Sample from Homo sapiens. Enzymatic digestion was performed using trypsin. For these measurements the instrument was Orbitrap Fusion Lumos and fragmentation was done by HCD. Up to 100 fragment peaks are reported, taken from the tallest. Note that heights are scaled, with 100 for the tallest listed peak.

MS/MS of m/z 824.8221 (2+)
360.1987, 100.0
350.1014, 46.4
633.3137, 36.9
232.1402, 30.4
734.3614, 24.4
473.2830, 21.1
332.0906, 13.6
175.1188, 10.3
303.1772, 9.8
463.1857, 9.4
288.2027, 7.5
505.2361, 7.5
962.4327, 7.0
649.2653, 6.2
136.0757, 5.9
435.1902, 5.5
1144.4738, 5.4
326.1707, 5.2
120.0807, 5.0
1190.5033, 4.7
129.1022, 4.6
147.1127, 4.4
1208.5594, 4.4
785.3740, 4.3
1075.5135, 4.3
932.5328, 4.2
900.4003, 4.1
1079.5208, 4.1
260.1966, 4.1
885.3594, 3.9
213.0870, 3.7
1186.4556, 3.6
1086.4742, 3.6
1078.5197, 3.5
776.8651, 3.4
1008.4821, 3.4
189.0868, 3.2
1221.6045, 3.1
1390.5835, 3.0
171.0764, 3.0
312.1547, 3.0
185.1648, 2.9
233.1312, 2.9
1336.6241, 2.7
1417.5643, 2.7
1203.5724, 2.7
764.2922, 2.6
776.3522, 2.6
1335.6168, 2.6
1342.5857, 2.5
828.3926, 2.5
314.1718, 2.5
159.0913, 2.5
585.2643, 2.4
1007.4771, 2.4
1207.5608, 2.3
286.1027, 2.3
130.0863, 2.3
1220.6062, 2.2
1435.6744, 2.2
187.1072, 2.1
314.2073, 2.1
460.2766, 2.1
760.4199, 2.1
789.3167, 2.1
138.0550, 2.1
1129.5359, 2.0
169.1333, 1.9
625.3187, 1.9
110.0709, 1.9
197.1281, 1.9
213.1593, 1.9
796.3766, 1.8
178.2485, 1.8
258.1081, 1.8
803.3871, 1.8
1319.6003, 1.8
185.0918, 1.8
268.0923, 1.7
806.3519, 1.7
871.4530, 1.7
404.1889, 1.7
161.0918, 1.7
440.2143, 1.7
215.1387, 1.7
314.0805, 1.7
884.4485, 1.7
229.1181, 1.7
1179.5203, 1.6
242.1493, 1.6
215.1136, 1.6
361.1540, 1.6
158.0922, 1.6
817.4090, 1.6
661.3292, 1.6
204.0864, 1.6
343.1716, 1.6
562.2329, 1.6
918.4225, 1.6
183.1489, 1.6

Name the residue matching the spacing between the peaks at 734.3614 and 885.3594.
A difference of 150.9980 is observed; it matches cysteine (C) with trioxidation, residue mass 150.9939.

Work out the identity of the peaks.
158.0922: y1-17, 159.0913: immonium W, 175.1188: y1, 215.1136: y2-17, 232.1402: y2, 242.1493: int. IGA, 286.1027: b3-64, 303.1772: y3, 332.0906: b3-18, 343.1716: y4-17, 350.1014: b3, 360.1987: y4, 435.1902: a4, 463.1857: b4, 473.2830: y5, 562.2329: int. M(ox)IWD, 585.2643: b5-64, 633.3137: y6, 649.2653: b5, 734.3614: y7, 764.2922: b6, 885.3594: y8, 1186.4556: y10

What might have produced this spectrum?
DSM(ox)IWDC(triox)TC(cam)IGAGR
Estimated probability: 0.90

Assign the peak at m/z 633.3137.
Assignment for m/z 633.3137: y6, i.e. the last 6 residues (CIGAGR), charge 1+.

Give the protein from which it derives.
Fibronectin (FN1, P02751), residues 117 to 130.

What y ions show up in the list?
y1, y2, y3, y4, y5, y6, y7, y8 and y10.